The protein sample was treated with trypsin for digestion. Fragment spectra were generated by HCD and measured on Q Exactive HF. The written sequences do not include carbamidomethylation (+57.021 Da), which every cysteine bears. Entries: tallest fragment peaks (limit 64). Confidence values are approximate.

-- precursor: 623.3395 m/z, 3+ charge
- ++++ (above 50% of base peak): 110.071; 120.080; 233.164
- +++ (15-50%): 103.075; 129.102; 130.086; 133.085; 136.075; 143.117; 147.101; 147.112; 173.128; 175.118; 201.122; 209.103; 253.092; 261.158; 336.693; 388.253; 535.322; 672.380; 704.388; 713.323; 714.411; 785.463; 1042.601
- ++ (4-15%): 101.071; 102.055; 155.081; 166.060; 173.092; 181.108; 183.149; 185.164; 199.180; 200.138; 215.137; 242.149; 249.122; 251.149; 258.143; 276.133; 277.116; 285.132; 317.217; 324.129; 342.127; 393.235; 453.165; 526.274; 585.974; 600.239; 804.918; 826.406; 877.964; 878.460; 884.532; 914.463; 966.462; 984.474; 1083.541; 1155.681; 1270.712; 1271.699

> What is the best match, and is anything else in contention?
IFEAHDISAVIHFAGLK (high, 99%)

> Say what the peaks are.
102.055 = E immonium, 110.071 = H immonium, 120.080 = F immonium, 129.102 = y1-H2O, 130.086 = y1-NH3, 147.112 = y1, 173.128 = internal IS-CO, 181.108 = internal AH-CO, 201.122 = internal IS, 209.103 = internal AH, 233.164 = a2, 242.149 = internal AGL, 249.122 = internal FE-CO, 251.149 = internal IH, 253.092 = internal HD, 258.143 = internal SAV, 261.158 = b2, 276.133 = internal FAG, 277.116 = internal FE, 285.132 = internal HF, 317.217 = y3, 324.129 = internal AHD, 336.693 = y6^2, 388.253 = y4, 393.235 = y7^2, 535.322 = y5, 672.380 = y6, 704.388 = y13^2, 713.323 = b6, 785.463 = y7, 826.406 = b7, 877.964 = y16^2, 878.460 = y16^2 isotope, 884.532 = y8, 966.462 = b9-H2O, 984.474 = b9, 1042.601 = y10, 1083.541 = b10, 1155.681 = y11, 1270.712 = y12

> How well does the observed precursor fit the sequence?
The expected m/z is 623.3403, making the error -1.4 ppm.

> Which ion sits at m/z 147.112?
That peak, m/z 147.112, is y1: the last residue (K), charge 1+.